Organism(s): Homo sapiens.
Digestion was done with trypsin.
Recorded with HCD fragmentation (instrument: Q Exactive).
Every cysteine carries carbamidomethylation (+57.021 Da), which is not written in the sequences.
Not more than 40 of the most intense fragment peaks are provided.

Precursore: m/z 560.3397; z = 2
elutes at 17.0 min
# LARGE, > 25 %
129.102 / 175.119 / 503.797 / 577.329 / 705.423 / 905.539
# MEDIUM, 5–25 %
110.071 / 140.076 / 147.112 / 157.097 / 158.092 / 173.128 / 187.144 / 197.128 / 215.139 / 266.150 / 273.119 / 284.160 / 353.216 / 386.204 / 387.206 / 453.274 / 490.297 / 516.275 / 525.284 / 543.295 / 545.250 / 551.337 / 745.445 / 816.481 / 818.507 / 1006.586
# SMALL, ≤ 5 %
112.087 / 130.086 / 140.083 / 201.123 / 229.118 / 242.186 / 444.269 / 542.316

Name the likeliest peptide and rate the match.
LTSIKSTTLR [very high, 99%]

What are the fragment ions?
112.09 [immonium R-NH3], 158.09 [y1-NH3], 173.13 [internal SI-CO], 175.12 [y1], 187.14 [a2], 197.13 [b2-H2O], 201.12 [internal SI], 215.14 [b2], 242.19 [internal IK], 284.16 [b3-H2O], 353.22 [y6++], 444.27 [y8-H2O++], 453.27 [y8++], 490.30 [y4], 503.80 [y9++], 551.34 [prec-H2O++], 577.33 [y5], 705.42 [y6], 818.51 [y7], 905.54 [y8], 1006.59 [y9]